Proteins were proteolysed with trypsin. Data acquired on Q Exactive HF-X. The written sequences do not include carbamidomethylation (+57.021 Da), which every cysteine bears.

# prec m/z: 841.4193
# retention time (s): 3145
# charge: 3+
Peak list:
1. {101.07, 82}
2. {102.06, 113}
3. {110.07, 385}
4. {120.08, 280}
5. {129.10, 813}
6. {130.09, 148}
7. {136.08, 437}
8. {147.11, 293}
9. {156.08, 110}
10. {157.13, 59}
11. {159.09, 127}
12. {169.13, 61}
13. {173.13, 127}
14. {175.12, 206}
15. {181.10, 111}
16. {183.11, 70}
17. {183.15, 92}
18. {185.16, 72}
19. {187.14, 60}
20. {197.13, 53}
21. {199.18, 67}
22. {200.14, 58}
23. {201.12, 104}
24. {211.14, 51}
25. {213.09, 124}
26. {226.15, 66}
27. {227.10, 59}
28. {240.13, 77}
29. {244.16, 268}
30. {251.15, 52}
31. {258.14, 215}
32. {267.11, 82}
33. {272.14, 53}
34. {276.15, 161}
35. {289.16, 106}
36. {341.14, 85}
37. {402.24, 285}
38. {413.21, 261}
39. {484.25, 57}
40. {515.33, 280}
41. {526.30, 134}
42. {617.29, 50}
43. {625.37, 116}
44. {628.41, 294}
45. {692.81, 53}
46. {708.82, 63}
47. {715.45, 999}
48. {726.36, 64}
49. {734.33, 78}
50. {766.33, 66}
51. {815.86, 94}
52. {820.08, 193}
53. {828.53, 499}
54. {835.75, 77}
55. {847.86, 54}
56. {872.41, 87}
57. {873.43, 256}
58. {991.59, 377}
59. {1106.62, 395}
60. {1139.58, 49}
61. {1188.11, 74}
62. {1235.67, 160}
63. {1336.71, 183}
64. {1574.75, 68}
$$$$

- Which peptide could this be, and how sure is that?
  TKPESERMPCAEDYLSLILNR
Conf.: 98%
Alternatives: nothing close

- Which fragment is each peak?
  imm. E 102.06
imm. Y 136.08
internal-LS-CO 173.13
y1 175.12
internal-LS-H2O 183.11
internal-LS 201.12
internal-KP 226.15
internal-PE 227.10
y2-NH3 272.14
y2 289.16
y3 402.24
y4 515.33
y5 628.41
b12++ 708.82
y6 715.45
b13++ 766.33
y7 828.53
b14++ 847.86
y8 991.59
y9 1106.62
y10 1235.67

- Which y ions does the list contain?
  y1, y2, y3, y4, y5, y6, y7, y8, y9 and y10.

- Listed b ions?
  b12, b13 and b14.

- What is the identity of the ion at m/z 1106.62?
  m/z: 1106.62 | Ion: y9 | Description: the last 9 residues (DYLSLILNR), charge 1+

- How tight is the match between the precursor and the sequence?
  The m/z should be 841.4174 in theory, so the error is +2.2 ppm.